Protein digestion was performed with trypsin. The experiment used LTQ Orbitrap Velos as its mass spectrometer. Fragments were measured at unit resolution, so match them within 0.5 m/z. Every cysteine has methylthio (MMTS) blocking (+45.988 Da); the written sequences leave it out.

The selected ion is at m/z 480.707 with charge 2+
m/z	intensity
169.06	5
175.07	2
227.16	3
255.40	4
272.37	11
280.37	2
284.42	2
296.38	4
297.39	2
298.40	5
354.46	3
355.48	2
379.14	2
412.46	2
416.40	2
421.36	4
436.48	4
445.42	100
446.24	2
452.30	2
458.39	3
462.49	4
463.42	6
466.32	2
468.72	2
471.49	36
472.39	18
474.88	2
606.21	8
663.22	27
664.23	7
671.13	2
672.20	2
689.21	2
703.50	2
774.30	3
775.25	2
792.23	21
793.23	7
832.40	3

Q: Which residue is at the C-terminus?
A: Arginine (R).

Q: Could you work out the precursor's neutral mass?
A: It is 959.399 Da, since (m/z − 1.00728) × 2 gives that value.

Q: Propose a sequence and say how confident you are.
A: APEGQGCPR [0.99]

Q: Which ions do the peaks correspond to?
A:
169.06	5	b2
175.07	2	y1
227.16	3	unassigned
255.40	4	unassigned
272.37	11	y2
280.37	2	unassigned
284.42	2	unassigned
296.38	4	unassigned
297.39	2	unassigned
298.40	5	unassigned
354.46	3	unassigned
355.48	2	unassigned
379.14	2	unassigned
412.46	2	unassigned
416.40	2	unassigned
421.36	4	unassigned
436.48	4	unassigned
445.42	100	y8^2
446.24	2	unassigned
452.30	2	unassigned
458.39	3	unassigned
462.49	4	unassigned
463.42	6	unassigned
466.32	2	unassigned
468.72	2	unassigned
471.49	36	precursor-18^2
472.39	18	unassigned
474.88	2	unassigned
606.21	8	y5
663.22	27	y6
664.23	7	y6 isotope
671.13	2	b7-18
672.20	2	unassigned
689.21	2	b7
703.50	2	unassigned
774.30	3	y7-18
775.25	2	unassigned
792.23	21	y7
793.23	7	y7 isotope
832.40	3	unassigned

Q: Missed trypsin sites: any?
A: The peptide contains none.

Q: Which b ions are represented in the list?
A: b2 and b7.

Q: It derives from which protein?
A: LIM zinc-binding domain-containing protein (BEMITA_LOCUS5201, A0A9P0A7V1), residues 110 to 118.